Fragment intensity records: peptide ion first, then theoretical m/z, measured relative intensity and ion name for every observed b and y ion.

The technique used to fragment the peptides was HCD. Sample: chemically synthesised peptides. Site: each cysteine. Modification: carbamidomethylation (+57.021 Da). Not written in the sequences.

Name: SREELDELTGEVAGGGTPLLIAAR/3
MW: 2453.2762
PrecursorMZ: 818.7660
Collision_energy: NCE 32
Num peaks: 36
175.119 17 y1
244.140 3 b2
246.156 4 y2
317.193 19 y3
377.253 14 y7++
430.193 4 b7++
430.277 11 y4
486.735 4 b8++
502.226 7 b4
537.259 16 b9++
543.361 13 y5
565.770 6 b10++
615.310 7 b5
630.291 12 b11++
656.445 4 y6
679.825 3 b12++
715.344 2 b13++
730.337 23 b6
753.498 67 y7
859.379 33 b7
862.981 6 y18++
956.468 2 b19++
968.589 31 y10
972.463 37 b8
1013.010 3 b20++
1025.610 100 y11
1073.511 19 b9
1096.647 59 y12
1130.532 21 b10
1140.589 5 b23++
1195.716 6 y13
1259.575 64 b11
1358.643 9 b12
1381.780 3 y15
1429.681 3 b13
1486.702 2 b14

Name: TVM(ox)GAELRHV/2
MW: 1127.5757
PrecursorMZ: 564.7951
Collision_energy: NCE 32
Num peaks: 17
118.086 1 y1
201.123 36 b2
255.145 11 y2
348.159 9 b3
362.709 2 y6++
391.219 3 y7++
411.246 9 y3
464.737 77 y8++
476.217 2 b5
506.256 4 b9++
514.271 12 y9++
524.330 23 y4
653.373 29 y5
724.410 16 y6
781.432 100 y7
874.445 5 b8
928.467 68 y8

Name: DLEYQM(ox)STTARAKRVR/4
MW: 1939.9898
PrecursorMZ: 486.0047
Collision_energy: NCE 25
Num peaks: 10
229.118 17 b2
358.161 5 b3
382.567 2 y10+++
431.579 5 y11+++
474.265 13 y12+++
528.619 59 y13+++
571.634 100 y14+++
573.347 3 y10++
646.864 3 y11++
710.894 2 y12++

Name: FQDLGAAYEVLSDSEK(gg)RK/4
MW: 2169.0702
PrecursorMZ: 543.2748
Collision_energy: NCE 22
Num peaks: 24
276.134 3 b2
359.528 3 y8+++
381.217 2 y5++
391.161 2 b3
392.551 4 y9+++
435.565 1 y10+++
438.730 4 y6++
482.246 29 y7++
489.919 34 y11+++
504.245 3 b4
513.599 5 y12+++
538.788 69 y8++
561.267 5 b5
588.323 83 y9++
632.304 24 b6
652.844 100 y10++
675.329 4 b17+++
703.341 42 b7
734.376 47 y11++
769.894 10 y12++
833.923 4 y14++
866.404 9 b8
995.447 13 b9
1094.515 2 b10

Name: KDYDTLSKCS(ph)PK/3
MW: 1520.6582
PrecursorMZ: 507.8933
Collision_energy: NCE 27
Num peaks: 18
147.113 18 y1
244.129 11 b2
244.166 87 y2
350.148 6 y5++
393.664 17 y6++
450.206 11 y7++
500.730 44 y8++
522.219 33 b4
558.244 7 y9++
571.195 21 y4
623.267 41 b5
639.775 39 y10++
697.289 100 y11++
736.351 18 b6
786.322 66 y6
823.383 9 b7
899.406 9 y7
1115.480 6 y9

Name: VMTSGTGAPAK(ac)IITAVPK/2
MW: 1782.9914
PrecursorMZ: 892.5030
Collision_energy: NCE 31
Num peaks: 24
147.113 5 y1
231.116 28 b2
244.166 58 y2
332.164 10 b3
343.234 8 y3
414.271 6 y4
476.217 2 b5
515.319 15 y5
540.345 24 y10++
575.863 3 y11++
628.403 13 y6
705.324 6 b8
741.487 9 y7
911.592 6 y8
982.630 4 y9
1043.519 2 b11
1079.682 100 y10
1150.719 11 y11
1156.603 2 b12
1207.741 31 y12
1308.789 11 y13
1365.810 15 y14
1452.842 11 y15
1553.890 8 y16

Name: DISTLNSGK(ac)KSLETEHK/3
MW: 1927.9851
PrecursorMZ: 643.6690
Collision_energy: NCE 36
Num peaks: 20
147.113 44 y1
229.118 100 b2
284.172 82 y2
413.214 8 y3
514.262 36 y4
571.314 8 y9++
599.825 11 y10++
643.341 66 y11++
643.851 58 b12++
700.362 68 y12++
756.389 34 y6
756.904 37 y13++
807.428 36 y14++
843.421 89 y7
850.944 93 y15++
971.516 39 y8
1198.643 26 y10
1285.675 23 y11
1286.695 13 b12
1399.718 10 y12

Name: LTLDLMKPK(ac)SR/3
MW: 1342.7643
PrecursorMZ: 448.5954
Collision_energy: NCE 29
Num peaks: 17
175.119 2 y1
215.139 24 b2
262.151 2 y2
265.158 3 y4++
329.206 11 y5++
394.726 8 y6++
432.257 2 y3
443.250 7 b4
451.268 26 y7++
508.781 50 y8++
529.309 100 y4
565.324 73 y9++
615.847 68 y10++
657.404 34 y5
788.445 26 y6
901.529 6 y7
1016.556 12 y8

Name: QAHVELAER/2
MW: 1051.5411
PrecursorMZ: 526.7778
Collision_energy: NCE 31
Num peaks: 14
175.119 21 y1
200.103 4 b2
304.162 4 y2
337.162 17 b3
375.199 13 y3
427.230 100 y7++
436.230 1 b4
462.749 12 y8++
488.283 27 y4
565.273 1 b5
617.325 85 y5
716.394 83 y6
853.453 54 y7
924.490 4 y8

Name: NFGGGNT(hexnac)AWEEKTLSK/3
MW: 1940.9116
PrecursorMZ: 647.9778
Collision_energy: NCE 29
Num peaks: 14
147.113 16 y1
234.145 26 y2
262.119 100 b2
319.140 20 b3
347.229 15 y3
376.162 3 b4
433.183 3 b5
448.277 19 y4
576.372 13 y5
705.414 18 y6
834.457 31 y7
840.907 26 y14++
1020.536 44 y8
1091.573 31 y9

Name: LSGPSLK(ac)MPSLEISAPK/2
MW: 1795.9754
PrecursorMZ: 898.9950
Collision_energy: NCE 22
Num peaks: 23
244.166 17 y2
315.203 4 y3
355.198 1 b4
402.235 8 y4
442.230 8 b5
515.319 5 y5
555.314 18 b6
644.361 5 y6
725.419 27 b7
757.445 1 y7
770.426 43 y14++
798.937 85 y15++
842.453 15 y16++
856.460 38 b8
941.530 100 y9
1072.571 68 y10
1153.629 2 b11
1242.676 59 y11
1282.671 5 b12
1355.760 10 y12
1395.755 5 b13
1442.792 1 y13
1553.824 9 b15

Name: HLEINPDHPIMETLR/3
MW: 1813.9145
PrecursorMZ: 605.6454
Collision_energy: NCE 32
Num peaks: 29
175.119 7 y1
251.150 37 b2
288.203 2 y2
380.193 8 b3
389.251 6 y3
430.239 24 y7++
478.733 23 b8++
493.277 8 b4
498.768 16 y8++
518.293 7 y4
527.259 2 b9++
583.801 3 b10++
604.808 18 y10++
607.320 22 b5
649.334 31 y5
661.830 11 y11++
704.373 2 b6
713.843 1 b12++
718.372 7 y12++
762.418 20 y6
782.893 23 y13++
819.400 37 b7
839.435 18 y14++
859.471 100 y7
956.458 8 b8
996.530 10 y8
1111.556 3 y9
1208.609 10 y10
1322.652 1 y11

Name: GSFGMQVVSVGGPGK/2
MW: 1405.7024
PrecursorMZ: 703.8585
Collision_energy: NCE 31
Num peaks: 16
147.113 12 y1
292.129 4 b3
301.187 25 y3
349.151 15 b4
358.208 25 y4
415.230 70 y5
480.191 8 b5
514.298 24 y6
601.330 72 y7
608.250 3 b6
700.399 100 y8
707.318 10 b7
799.467 79 y9
927.526 62 y10
1058.566 24 y11
1115.588 39 y12